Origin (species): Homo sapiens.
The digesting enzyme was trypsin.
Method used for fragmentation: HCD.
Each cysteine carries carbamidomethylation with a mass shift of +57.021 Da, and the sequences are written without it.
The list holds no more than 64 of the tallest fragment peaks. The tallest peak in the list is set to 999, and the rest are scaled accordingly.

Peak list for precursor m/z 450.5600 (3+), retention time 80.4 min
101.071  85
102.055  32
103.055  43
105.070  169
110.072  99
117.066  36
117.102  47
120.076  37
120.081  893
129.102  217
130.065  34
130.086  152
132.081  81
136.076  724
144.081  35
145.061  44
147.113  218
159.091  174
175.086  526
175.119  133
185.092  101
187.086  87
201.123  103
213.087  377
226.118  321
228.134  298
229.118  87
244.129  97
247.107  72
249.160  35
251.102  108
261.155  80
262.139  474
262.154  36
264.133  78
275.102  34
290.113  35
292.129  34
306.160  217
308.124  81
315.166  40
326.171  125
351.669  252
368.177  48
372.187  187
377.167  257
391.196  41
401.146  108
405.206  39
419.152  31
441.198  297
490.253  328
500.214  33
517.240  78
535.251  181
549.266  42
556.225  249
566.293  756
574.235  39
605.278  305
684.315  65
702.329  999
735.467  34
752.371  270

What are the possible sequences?
GSVQYLPDLDDK
How sure: 0.90

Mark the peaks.
y1 147.113; y2 262.139; y3 377.167; y4 490.253; y5 605.278; y6 702.329; y6^2 351.669; b2 145.061; b3 244.129; b4 372.187; b5 535.251; y1-H2O 129.102; y1-NH3 130.086; y6-H2O 684.315; b3-H2O 226.118; b5-H2O 517.240; a2 117.066; int(PD-CO) 185.092; int(DL-CO) 201.123; int(PD) 213.087; int(VQ) 228.134; int(DL) 229.118; int(QY-CO) 264.133; int(QY) 292.129; int(SVQ) 315.166; int(LPD) 326.171; int(VQY) 391.196; int(PDLD) 441.198; int(PDLDD) 556.225; imm Q 101.071; imm Y 136.076